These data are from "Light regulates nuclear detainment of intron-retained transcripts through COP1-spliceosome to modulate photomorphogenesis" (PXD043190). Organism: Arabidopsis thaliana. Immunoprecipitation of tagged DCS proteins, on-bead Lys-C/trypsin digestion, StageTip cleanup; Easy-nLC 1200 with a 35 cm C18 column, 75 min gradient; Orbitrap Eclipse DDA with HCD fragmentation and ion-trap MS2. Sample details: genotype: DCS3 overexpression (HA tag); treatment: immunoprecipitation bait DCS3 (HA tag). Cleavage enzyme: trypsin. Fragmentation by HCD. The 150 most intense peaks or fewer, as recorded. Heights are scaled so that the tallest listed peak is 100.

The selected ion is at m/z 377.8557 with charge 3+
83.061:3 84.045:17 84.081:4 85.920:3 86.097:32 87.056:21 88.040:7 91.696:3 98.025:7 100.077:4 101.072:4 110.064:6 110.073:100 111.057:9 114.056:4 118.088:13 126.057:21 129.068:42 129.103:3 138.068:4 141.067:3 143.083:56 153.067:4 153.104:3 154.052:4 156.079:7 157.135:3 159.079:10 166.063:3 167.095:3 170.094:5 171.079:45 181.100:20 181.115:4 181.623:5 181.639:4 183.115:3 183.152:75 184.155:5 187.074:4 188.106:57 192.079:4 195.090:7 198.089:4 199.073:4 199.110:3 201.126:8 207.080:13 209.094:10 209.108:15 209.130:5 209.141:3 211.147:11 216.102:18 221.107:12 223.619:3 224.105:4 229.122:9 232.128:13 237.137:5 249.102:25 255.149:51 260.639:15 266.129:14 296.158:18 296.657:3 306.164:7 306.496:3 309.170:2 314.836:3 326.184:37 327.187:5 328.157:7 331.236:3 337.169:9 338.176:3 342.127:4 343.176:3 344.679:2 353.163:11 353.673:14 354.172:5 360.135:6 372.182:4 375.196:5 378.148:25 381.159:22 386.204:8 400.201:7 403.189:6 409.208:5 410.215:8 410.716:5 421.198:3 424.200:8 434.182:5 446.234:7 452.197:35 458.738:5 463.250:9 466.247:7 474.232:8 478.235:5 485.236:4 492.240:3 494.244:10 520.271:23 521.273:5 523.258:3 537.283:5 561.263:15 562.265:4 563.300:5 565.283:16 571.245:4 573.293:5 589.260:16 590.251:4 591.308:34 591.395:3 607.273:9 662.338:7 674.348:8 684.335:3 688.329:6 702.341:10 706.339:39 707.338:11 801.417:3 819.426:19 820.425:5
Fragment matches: y1 +V (118.088), y2 +H (255.149), y3 +A (326.184), y4 +H (463.250), y4++ (232.128), y5 +G (520.271), y5++ (260.639), y6 +A (591.308), y6++ (296.158), y7 +D (706.339), y7++ (353.673), y8 +L (819.426), y8++ (410.215), y9++ +P (458.738), y9+++ (306.164), b2 +NT (216.102), y1-H2O (100.077), y2-H2O (237.137), y7-H2O (688.329), y8-H2O (801.417), b2-H2O (198.089), b2-NH3 (199.073), b5-H2O (523.258), a1 (87.056), a2 (188.106), p-NH3+++ (372.182), int. AG-CO (101.072), int. AG (129.068), int. DA-CO (159.079), int. GH-CO (167.095), int. TP-H2O (181.100), int. PL-CO (183.152), int. DA (187.074), int. GH (195.090), int. TP (199.110), int. LD-CO (201.126), int. HA (209.108), int. PL (211.147), int. LD (229.122), int. AGH (266.129), int. AGHA (337.169), int. DAGH (381.159), int. GHAH (403.189), immonium L/I (86.097), immonium D (88.040), immonium H (110.073), int. PL-CO 13C (184.155), y6++ 13C (296.657), y9+++ 13C (306.496), y3 13C (327.187), y7++ 13C (354.172), y8++ 13C (410.716), y5 13C (521.273), y7 13C (707.338), y8 13C (820.425)
Matches: {"NTPLDAGHAHV": "99%"}
Modifications: none
Chemical formula: C48H74N16O16
Monoisotopic mass: 1130.5469 Da
Precursor error: -1.4 ppm
Bonds covered: 9 of 10
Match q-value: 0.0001
Measured neutral mass: 1130.545 Da
Specificity: one end was not made by the enzyme
Order taken from the database: N1-T2